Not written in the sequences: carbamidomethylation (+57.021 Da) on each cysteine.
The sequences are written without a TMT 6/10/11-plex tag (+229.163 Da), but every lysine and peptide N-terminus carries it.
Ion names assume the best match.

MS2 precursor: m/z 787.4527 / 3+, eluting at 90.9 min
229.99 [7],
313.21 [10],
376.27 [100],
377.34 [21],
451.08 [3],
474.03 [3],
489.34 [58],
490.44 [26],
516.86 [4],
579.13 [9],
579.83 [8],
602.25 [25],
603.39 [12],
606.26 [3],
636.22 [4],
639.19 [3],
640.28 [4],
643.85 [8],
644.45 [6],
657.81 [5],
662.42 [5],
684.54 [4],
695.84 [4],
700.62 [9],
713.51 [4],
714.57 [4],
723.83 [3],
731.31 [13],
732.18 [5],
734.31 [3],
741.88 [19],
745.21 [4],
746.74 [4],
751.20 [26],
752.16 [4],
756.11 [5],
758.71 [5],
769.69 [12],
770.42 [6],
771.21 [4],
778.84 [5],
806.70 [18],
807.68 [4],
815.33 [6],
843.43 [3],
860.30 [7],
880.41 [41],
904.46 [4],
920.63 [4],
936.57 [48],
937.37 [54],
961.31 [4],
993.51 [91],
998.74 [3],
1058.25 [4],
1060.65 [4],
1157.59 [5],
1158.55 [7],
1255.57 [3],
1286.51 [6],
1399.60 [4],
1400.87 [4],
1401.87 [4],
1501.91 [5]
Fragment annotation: y1+ at 376.27 | y2+ at 489.34 | y4+ at 731.31 | y5+ at 860.30 | y6+ at 961.31 | b7+ at 1058.25 | b8+ at 1157.59 | b8++ at 579.13 | b9+ at 1286.51 | b10+ at 1399.60 | b10++ at 700.62 | b11++ at 751.20 | b12++ at 815.33 | b13++ at 880.41 | b14++ at 936.57 | b15++ at 993.51 | y5-NH3+ at 843.43 | b11-H2O++ at 741.88 | y3+ or y8++ at 602.25 | b12-H2O++ or b12-NH3++ at 806.70 | y1+ iso1 at 377.34 | y2+ iso1 at 490.44 | y4+ iso1 at 732.18
Plausible peptides:
  VVDELCLVELTEEILK - 0.99
Modifications: only the fixed ones
Calculated mass: 2359.3326 Da
Mass error: +1.6 ppm
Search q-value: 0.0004
Protein's organism: Homo sapiens
Stretches of unproven order: V1-L7

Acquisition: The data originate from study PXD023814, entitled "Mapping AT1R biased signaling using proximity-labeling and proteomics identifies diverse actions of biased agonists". Source organism: Homo sapiens. The sample: material: cells (streptavidin-enriched proximity-labeled proteins); genotype: doxycycline-inducible AT1R-APEX overexpression; extract: biotin-streptavidin enrichment; method: TMT multiplexed labeling, Orbitrap. The sample was digested using trypsin. For these spectra the fragmentation method was CID. Fragment masses are of low resolution, good to about 0.5 m/z.